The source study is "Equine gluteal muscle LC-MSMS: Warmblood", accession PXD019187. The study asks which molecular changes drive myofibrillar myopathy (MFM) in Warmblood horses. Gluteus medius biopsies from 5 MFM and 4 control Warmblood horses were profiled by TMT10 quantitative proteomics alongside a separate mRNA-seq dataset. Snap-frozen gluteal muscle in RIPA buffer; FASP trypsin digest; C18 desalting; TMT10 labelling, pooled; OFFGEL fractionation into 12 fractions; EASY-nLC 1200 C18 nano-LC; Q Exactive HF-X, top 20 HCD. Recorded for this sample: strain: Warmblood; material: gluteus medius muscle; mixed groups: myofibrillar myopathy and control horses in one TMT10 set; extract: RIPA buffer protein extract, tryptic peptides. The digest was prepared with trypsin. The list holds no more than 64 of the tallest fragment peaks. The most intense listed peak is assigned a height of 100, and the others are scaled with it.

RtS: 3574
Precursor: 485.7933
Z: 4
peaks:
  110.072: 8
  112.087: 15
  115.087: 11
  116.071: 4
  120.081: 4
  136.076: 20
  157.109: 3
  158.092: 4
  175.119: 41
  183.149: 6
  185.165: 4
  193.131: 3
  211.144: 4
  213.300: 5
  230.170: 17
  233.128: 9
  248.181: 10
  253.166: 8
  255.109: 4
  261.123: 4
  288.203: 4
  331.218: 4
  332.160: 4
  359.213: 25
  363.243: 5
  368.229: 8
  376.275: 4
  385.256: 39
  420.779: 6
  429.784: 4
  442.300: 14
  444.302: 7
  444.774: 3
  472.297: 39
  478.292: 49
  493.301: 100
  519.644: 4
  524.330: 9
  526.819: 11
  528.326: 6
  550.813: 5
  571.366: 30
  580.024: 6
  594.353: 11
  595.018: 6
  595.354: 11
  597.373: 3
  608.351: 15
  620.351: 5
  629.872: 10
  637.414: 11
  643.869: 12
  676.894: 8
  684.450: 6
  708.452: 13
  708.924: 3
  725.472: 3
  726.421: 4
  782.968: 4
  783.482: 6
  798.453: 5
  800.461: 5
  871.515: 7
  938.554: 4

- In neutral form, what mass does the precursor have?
  Using (m/z − 1.00728) × 4, the mass is 1939.144 Da.

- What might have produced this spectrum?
  * [TMT6plex]-EIVIRDPYALRPLR	99%

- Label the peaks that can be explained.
  493.30 (y8++), 478.29 (b6++), 175.12 (y1), 472.30 (b2), 385.26 (y3), 571.37 (b3), 359.21 (b1), 136.08 (imm. Y), 230.17 (whole tag), 112.09 (imm. R-NH3), 608.35 (b8++), 708.45 (y6-NH3), 643.87 (b9++), 526.82 (b7++), 637.41 (y5-NH3), 233.13 (int PY-CO), 524.33 (y4-NH3), 368.23 (y3-NH3), 676.89 (y11-NH3++), 444.30 (a2), 871.52 (y7-NH3), 183.15 (int PL-CO), 684.45 (b4), 420.78 (b5++), 783.48 (y13-NH3++ iso1), 620.35 (y10-NH3++), 363.24 (y6++), 550.81 (y9++), 158.09 (y1-NH3), 261.12 (int PY), 331.22 (a1), 726.42 (y12-NH3++), 288.20 (y2), 332.16 (int PYA), 211.14 (int PL), 938.55 (b6-NH3), 782.97 (y13-NH3++), 444.77 (y7++), 157.11 (y1-H2O), 193.13 (y3++), 725.47 (y6)

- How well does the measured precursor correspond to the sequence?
  Referenced to the computed m/z of 485.7965, the error is -6.6 ppm.

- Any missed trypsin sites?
  Missed cleavage count: 1; located after R5.